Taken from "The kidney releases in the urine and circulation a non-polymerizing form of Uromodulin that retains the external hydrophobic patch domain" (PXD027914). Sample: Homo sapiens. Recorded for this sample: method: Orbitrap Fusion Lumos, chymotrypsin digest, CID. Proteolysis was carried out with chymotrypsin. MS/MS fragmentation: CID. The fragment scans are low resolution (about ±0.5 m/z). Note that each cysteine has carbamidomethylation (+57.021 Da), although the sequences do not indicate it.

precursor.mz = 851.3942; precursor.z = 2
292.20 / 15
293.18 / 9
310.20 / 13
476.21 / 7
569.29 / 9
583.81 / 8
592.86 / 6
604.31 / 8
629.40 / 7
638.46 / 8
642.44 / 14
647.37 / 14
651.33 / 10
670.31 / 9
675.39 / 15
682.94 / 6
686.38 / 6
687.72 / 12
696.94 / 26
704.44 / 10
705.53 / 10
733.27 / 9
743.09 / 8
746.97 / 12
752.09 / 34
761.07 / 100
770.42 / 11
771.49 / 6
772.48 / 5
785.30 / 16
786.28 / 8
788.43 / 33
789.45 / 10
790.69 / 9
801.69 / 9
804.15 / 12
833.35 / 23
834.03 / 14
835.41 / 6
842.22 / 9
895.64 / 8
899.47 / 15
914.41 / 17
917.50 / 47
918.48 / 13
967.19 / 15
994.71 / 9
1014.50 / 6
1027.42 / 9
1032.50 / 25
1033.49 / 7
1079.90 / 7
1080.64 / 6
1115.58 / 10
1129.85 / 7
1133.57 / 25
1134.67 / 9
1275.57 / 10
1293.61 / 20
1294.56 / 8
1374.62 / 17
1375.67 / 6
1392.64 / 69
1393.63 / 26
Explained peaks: 310.20 [y2 +QY], 569.29 [y4 +CV], 670.31 [y5 +T], 785.30 [y6 +D], 914.41 [y7 +E], 1027.42 [y8 +L], 675.39 [b5], 788.43 [b6 +L], 917.50 [b7 +E], 1032.50 [b8 +D], 1133.57 [b9 +T], 1293.61 [b10 +C], 1392.64 [b11 +V], 696.94 [b11++], 761.07 [b12++ +Q], 292.20 [y2-H2O], 770.42 [b6-H2O], 899.47 [b7-H2O], 1014.50 [b8-H2O], 1115.58 [b9-H2O], 1275.57 [b10-H2O], 1374.62 [b11-H2O], 752.09 [b12-H2O++], 647.37 [a5], 842.22 [prec-H2O++], 786.28 [y6 13C], 789.45 [b6 13C], 918.48 [b7 13C], 1033.49 [b8 13C], 1134.67 [b9 13C], 1294.56 [b10 13C], 1393.63 [b11 13C]
Leading candidate: ELREFLEDTCVQY
Assignment confidence: confident
PTMs: only the fixed ones
Calculated monoisotopic mass: 1700.7716 Da
Mass error: +1.3 ppm
Explained intensity: 69%
Bonds covered: 8 of 12
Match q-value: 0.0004
Observed mass: 1700.774 Da